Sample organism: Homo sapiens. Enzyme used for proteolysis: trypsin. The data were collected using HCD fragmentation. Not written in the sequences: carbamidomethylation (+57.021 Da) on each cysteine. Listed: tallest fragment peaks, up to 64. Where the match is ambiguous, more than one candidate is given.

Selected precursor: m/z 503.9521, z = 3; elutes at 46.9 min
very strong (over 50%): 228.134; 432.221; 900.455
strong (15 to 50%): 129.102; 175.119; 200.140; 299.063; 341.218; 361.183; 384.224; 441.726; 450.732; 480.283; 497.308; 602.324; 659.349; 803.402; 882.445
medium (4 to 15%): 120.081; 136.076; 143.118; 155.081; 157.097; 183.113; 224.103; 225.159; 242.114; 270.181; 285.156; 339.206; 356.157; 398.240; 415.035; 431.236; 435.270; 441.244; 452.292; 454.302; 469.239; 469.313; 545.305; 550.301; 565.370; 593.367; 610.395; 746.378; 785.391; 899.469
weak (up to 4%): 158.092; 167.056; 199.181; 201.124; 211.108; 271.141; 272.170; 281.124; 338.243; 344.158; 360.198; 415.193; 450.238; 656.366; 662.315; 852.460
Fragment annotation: 175.119 y(1), 361.183 y(3), 432.221 y(4), 545.305 y(5), 602.324 y(6), 659.349 y(7), 746.378 y(8), 803.402 y(9), 900.455 y(10), 450.732 y(10)++, 157.097 b(2), 270.181 b(3), 384.224 b(4), 497.308 b(5), 610.395 b(6), 158.092 y(1)-NH3, 344.158 y(3)-NH3, 415.193 y(4)-NH3, 785.391 y(9)-H2O, 882.445 y(10)-H2O, 441.726 y(10)-H2O++, 480.283 b(5)-NH3, 593.367 b(6)-NH3, 129.102 a(2), 469.313 a(5), 155.081 internal PG, 200.140 internal IN-CO, 224.103 internal PGS-H2O, 228.134 internal IN, 242.114 internal PGS, 341.218 internal INI, 356.157 internal PGSGG, 454.302 internal INII, 469.239 internal PGSGGI
Best hit: GVINIIPGSGGIAGQ[Deamidated]R - very high, 99%
Formula: C65H112N20O21
Theoretical neutral mass: 1508.8311 Da
Explained intensity: 80%
Protein's organism: Homo sapiens
Order not shown by the fragments: G1-V2, G14-Q15